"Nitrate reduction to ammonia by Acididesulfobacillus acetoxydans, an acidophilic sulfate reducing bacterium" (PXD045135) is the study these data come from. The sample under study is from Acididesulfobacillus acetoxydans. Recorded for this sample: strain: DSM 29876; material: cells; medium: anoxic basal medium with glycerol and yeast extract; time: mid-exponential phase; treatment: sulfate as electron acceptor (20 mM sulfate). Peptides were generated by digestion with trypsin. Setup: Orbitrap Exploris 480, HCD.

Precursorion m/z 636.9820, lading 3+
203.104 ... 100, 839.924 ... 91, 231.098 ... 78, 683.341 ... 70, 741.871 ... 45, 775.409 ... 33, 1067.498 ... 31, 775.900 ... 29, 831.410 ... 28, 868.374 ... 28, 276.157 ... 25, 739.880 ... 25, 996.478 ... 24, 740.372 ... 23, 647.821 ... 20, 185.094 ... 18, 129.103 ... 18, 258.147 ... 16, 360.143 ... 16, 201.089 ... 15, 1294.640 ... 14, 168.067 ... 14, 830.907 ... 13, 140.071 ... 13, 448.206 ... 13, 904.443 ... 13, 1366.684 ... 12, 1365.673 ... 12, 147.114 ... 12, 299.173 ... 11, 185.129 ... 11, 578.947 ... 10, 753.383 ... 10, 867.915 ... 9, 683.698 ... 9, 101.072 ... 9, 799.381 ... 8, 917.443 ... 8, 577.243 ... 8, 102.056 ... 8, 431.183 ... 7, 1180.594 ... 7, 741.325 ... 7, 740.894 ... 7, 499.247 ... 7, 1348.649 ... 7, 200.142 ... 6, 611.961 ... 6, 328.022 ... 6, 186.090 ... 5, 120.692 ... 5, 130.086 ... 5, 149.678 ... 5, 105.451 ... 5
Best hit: TEEAIANLAKQYEGDEK
Assignment confidence: 99%
Other contenders: n/a
Elemental formula: C81H129N21O32 | Mass error: +6.8 ppm | Share of listed intensity explained: 76% | Source protein: Adenylyl-sulfate reductase (DEACI_0465, A0A8S0XAH9) | Residues: 319-335 | Organism: Acididesulfobacillus acetoxydans | Residues whose order the peaks leave open: Q11-Y12, G14-D15
Peak identities:
m/z 101.072: imm Q
m/z 102.056: imm E
m/z 129.103: y(1)-H2O
m/z 130.086: y(1)-NH3
m/z 147.114: y(1)
m/z 185.129: internal AI
m/z 186.090: internal AN
m/z 200.142: internal AK
m/z 201.089: internal EA
m/z 203.104: a(2)
m/z 231.098: b(2)
m/z 258.147: y(2)-H2O
m/z 276.157: y(2)
m/z 299.173: internal IAN
m/z 360.143: b(3)
m/z 431.183: b(4)
m/z 448.206: y(4)
m/z 577.243: y(5)
m/z 647.821: y(11)^2+
m/z 683.341: y(12)^2+
m/z 739.880: y(13)^2+
m/z 775.409: y(14)^2+
m/z 830.907: y(15)-H2O^2+
m/z 831.410: y(15)-NH3^2+
m/z 839.924: y(15)^2+
m/z 868.374: y(7)
m/z 904.443: y(16)^2+
m/z 996.478: y(8)
m/z 1067.498: y(9)
m/z 1180.594: y(10)
m/z 1294.640: y(11)
m/z 1348.649: y(12)-NH3
m/z 1365.673: y(12)
m/z 1366.684: y(12) iso1